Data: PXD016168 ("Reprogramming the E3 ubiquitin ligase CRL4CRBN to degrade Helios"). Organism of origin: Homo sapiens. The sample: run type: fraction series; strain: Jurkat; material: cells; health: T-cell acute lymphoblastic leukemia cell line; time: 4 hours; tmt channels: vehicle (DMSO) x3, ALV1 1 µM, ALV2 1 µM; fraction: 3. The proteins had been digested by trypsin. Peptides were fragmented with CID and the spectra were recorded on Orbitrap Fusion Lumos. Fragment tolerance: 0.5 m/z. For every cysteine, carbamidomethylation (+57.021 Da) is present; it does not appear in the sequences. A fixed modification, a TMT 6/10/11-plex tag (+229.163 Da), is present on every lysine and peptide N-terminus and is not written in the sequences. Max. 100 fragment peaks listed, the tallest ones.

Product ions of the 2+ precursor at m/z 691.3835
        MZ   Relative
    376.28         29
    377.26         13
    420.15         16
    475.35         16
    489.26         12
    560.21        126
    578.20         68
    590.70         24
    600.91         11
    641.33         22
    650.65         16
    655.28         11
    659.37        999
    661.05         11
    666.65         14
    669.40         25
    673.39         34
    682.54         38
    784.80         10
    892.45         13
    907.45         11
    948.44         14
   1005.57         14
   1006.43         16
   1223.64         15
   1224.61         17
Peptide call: M(ox)ICQEVK (good)
Chemical formula: C53[13C]8H106N12[15N]2O17S2
Calculated mass: 1380.7511 Da
Precursor error: +1.0 ppm
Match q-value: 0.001
Order not fixed by the main ion series: M1-E5
Fragment annotation:
* 376.28 = y1
* 475.35 = y2
* 907.45 = b5
* 682.54 = precursor-H2O²⁺